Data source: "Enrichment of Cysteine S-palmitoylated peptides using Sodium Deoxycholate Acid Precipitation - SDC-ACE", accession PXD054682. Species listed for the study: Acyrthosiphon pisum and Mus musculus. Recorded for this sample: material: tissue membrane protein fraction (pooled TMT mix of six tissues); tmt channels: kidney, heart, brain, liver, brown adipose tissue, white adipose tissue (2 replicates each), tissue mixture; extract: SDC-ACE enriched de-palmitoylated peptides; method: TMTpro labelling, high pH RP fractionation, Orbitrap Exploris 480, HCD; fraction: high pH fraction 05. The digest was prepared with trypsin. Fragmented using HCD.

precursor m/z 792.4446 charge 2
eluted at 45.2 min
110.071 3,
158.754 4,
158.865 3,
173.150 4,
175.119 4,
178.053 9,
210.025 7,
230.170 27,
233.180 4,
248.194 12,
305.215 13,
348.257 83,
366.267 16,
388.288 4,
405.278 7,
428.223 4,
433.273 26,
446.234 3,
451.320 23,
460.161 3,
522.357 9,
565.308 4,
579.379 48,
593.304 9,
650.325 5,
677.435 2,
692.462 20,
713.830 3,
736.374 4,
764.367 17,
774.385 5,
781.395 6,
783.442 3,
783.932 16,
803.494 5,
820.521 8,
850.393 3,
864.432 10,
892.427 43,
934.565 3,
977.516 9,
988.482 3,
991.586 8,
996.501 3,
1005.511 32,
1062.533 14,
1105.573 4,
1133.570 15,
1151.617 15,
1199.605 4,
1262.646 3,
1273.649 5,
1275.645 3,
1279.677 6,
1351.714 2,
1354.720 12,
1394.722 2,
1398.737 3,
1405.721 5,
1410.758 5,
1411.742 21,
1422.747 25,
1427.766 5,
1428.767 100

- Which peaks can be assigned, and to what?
  y1 +K[+304.2071] 451.320, y2 +A 522.357, y3 +G 579.379, y4 +I 692.462, y5 +Q 820.521, y6 +N 934.565, y7 +G 991.586, y8 +C[+57.0215] 1151.617, b1 +[+304.2071]-Q 433.273, b2 +C[+57.0215] 593.304, b3 +G 650.325, b4 +N 764.367, b5 +Q 892.427, b6 +I 1005.511, b7 +G 1062.533, b8 +A 1133.570, y5-NH3 803.494, b6-NH3 988.482, a1 405.278, a2 565.308, a4 736.374, a5 864.432, a6 977.516, a8 1105.573, parent-H2O^2 783.442, parent-NH3^2 783.932, int(C[+57.0215]GNQ) 460.161, whole tag 305.215

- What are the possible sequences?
  [+304.2071]-QC[+57.0215]GNQIGAK[+304.2071] (prob. 99%)

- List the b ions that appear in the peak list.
  b1, b2, b3, b4, b5, b6, b7 and b8.

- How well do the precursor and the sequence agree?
  The calculated m/z equals 792.4446; accordingly, the error equals 0.0 ppm.

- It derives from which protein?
  Tubulin beta-3 chain (Tubb3, Q9ERD7, Mus musculus), residues 11 to 19 (shared; other genes: 13).